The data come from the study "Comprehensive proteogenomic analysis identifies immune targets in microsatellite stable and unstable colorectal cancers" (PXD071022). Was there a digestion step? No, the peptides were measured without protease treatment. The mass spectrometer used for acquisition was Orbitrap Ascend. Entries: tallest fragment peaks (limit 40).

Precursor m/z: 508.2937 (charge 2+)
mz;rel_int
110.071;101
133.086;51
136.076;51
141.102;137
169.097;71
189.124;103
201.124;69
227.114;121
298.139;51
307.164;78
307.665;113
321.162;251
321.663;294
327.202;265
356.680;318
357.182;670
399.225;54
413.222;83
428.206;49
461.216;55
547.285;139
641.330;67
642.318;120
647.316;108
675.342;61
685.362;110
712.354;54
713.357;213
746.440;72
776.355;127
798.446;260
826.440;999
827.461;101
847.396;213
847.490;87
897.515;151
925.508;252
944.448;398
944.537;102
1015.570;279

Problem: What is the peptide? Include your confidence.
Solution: APTSAGKTLVA
Estimated confidence: 0.99
Next best: none

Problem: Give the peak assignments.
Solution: y2 = 189.124, y8 = 746.440, y9 = 847.490, y10 = 944.537, b2 = 169.097, b4 = 357.182, b5 = 428.206, b7^2+ = 307.164, b9 = 827.461, a2 = 141.102
Another precursor seems to contribute: APAESVAYHA (2+, m/z 508.25): y2 = 227.114, y4 = 461.216, y6 = 647.316, y7 = 776.355, y8 = 847.396, y9 = 944.448